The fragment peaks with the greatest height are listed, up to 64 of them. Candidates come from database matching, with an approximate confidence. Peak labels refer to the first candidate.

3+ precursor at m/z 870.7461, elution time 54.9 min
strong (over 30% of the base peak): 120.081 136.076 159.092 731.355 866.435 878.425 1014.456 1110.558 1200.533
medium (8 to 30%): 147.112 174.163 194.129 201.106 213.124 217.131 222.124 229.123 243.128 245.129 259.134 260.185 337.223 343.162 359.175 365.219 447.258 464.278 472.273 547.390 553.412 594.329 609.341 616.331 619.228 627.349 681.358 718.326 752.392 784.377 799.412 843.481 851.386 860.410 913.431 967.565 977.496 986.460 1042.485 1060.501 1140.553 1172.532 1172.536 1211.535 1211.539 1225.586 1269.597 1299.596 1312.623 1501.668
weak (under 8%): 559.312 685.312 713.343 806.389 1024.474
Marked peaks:
y(1) 147.112
y(5) 447.258
y(6) 594.329
y(7) 681.358
y(8) 752.392
y(9) 866.435
y(11) 1110.558
y(12) 1225.586
y(13) 1312.623
imm F 120.081
imm Y 136.076
imm W 159.092
Proposed peptides:
- AELIHDGNYWVSDPFNASFSAAAK [probable]
Mods: none
Precursor error: -0.8 ppm
Bonds covered: 9 of 23
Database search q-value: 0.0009

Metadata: Proteolytic enzyme: trypsin.